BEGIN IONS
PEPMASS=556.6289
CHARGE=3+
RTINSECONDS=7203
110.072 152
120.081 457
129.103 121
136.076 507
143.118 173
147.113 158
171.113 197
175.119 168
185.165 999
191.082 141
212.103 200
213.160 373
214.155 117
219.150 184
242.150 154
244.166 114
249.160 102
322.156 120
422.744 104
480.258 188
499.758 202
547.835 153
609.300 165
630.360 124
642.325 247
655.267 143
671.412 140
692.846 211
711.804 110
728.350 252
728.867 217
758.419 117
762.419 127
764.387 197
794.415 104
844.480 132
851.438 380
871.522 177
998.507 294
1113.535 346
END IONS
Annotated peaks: 120.081 is immonium F | 143.118 is int(VA-CO) | 171.113 is int(VA) | 175.119 is y1 | 185.165 is a2 | 213.160 is b2 | 480.258 is y4 | 499.758 is y8++ | 609.300 is y5 | 642.325 is y11++ | 692.846 is y12++ | 794.415 is y6 | 851.438 is y7 | 998.507 is y8 | 1113.535 is y9
First choice: LVATGLDFGK[Carbamidomethyl]EGFTR (highly likely, 90%)
Modified residues: carbamidomethylation on K10 | Elemental formula: C75H118N20O23 | Mass error: -1.8 ppm | Share of listed intensity explained: 53% | Backbone bonds with an ion: 10 of 14 | Protein's organism: Gallus gallus | Observed mass: 1666.865 Da

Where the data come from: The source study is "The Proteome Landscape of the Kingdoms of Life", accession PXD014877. Sample conditions: organism: Gallus gallus; fraction: high-pH fraction 7. Protease for the digest: trypsin. Instrument and fragmentation method: Q Exactive, HCD.